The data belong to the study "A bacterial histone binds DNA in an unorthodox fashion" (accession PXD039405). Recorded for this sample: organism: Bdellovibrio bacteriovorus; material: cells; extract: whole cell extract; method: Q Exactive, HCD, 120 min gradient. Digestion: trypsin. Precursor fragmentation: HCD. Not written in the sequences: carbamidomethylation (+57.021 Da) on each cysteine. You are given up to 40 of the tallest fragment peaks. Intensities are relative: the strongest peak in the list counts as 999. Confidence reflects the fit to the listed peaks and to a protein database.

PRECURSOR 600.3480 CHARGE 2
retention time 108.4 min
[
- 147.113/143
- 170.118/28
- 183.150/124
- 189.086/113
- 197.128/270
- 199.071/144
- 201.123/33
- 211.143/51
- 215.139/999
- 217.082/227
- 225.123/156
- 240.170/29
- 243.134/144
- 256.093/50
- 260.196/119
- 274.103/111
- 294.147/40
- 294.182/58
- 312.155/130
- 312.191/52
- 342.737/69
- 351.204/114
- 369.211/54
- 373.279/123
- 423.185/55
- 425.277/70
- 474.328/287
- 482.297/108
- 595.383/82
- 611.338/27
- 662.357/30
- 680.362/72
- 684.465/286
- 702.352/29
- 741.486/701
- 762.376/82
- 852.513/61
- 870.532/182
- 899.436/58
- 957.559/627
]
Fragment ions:
| m/z | ion |
|---|---|
| 215.139 | a2 |
| 741.486 | y7 |
| 957.559 | y9 |
| 474.328 | y4 |
| 684.465 | y6 |
| 217.082 | internal SE |
| 870.532 | y8 |
| 225.123 | b2-H2O |
| 243.134 | b2 |
| 199.071 | internal SE-H2O |
| 147.113 | y1 |
| 312.155 | b3-H2O |
| 183.150 | internal PI-CO |
| 373.279 | y3 |
| 260.196 | y2 |
| 189.086 | internal SE-CO |
| 274.103 | internal SEG |
| 425.277 | internal PITL |
| 342.737 | y6²⁺ |
| 852.513 | y8-H2O |
| 294.182 | internal PIT-H2O |
| 369.211 | internal GPIT |
| 312.191 | internal PIT |
| 211.143 | internal PI |
| 256.093 | internal SEG-H2O |
| 201.123 | internal LS |
Sequences that fit: {"ELSEGPITLIK": "99%"}
Matched intensity: 83%; Observed mass: 1198.681 Da